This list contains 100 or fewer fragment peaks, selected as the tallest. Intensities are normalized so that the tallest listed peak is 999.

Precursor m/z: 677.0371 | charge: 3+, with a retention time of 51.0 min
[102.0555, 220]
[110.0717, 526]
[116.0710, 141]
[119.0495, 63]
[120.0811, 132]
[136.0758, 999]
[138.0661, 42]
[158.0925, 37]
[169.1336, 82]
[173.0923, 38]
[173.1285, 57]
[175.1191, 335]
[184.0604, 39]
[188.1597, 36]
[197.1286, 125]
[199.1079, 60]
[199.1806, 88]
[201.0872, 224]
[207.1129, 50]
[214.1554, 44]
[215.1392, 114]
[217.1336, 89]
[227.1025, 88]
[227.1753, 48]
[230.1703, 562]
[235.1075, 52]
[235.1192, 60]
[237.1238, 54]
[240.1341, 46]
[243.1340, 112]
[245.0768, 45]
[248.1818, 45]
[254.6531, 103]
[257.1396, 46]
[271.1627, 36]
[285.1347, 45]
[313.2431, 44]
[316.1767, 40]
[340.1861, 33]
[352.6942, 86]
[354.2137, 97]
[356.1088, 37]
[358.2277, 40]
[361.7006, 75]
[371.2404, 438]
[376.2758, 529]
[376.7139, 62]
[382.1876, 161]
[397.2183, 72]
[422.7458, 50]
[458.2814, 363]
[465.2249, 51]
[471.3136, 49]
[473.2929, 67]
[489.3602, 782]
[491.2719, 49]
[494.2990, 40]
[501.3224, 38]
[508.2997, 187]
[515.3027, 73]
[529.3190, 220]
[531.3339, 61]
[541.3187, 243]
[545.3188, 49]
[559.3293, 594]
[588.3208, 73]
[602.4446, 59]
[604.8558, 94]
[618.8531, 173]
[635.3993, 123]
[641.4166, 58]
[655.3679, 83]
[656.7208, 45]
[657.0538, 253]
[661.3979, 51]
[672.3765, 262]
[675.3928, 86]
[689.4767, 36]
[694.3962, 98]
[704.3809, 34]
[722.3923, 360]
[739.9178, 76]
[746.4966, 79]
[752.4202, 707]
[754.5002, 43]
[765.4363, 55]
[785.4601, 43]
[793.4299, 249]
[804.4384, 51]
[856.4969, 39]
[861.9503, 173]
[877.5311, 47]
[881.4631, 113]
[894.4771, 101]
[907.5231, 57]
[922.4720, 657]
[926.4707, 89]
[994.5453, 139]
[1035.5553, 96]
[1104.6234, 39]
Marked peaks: Imm-E = 102.0555; Imm-H = 110.0717; Imm-F = 120.0811; Imm-Y = 136.0758; y1-NH3 = 158.0925; int. PV-CO = 169.1336; int. AE-CO = 173.0923; y1 = 175.1191; int. PV = 197.1286; int. EP-CO = 199.1079; int. IL-CO = 199.1806; int. AE = 201.0872; int. YA-CO = 207.1129; int. EI-CO = 215.1392; int. EP = 227.1025; int. IL = 227.1753; intact tag = 230.1703; int. YA = 235.1075; int. HP = 235.1192; int. EI = 243.1340; y4++ = 254.6531; int. FH-CO = 257.1396; b2-H2O++ = 271.1627; int. FH = 285.1347; int. LEP = 340.1861; b3-H2O++ = 352.6942; y3-NH3 = 354.2137; b3++ = 361.7006; y3 = 371.2404; y6++ = 376.7139; int. PFH = 382.1876; b4++ = 397.2183; b1 = 458.2814; y4-NH3 = 491.2719; y4 = 508.2997; a2 = 531.3339; b2-H2O = 541.3187; y9-H2O++ = 545.3188; b2 = 559.3293; y5 = 655.3679; a3 = 694.3962; b3-H2O = 704.3809; b3 = 722.3923; y6 = 752.4202; a4 = 765.4363; b4 = 793.4299; y7 = 881.4631; a5 = 894.4771; b5 = 922.4720; y8 = 994.5453; b6 = 1035.5553
Peptide: [+229.1629]-K[+100.0160]TYAEILEPFHPVR
Reliability: 90%
PTMs: a TMT 6/10/11-plex tag on the N-terminus and succinylation on K1; Elemental formula: C92[13C]4H146N21[15N]O26; Precursor mass error: +0.6 ppm; Share of listed intensity explained: 66%; Bond coverage: 12 of 13; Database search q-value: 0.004; Taxon: Mus musculus; Measured neutral mass: 2028.089 Da; Residues whose order the peaks leave open: P12-V13

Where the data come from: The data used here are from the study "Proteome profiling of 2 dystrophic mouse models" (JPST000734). The analysed material came from Mus musculus. Sample conditions: strain: C57BL/6 background; material: tibialis anterior muscle; health: mixed: healthy and Duchenne muscular dystrophy models; time: 16 weeks of age; multiplexed genotypes: wild type, mdx, mdx52 (3 mice each); fraction: IEF fraction 66. Digestion enzyme: trypsin. Data were collected with HCD fragmentation on Q Exactive.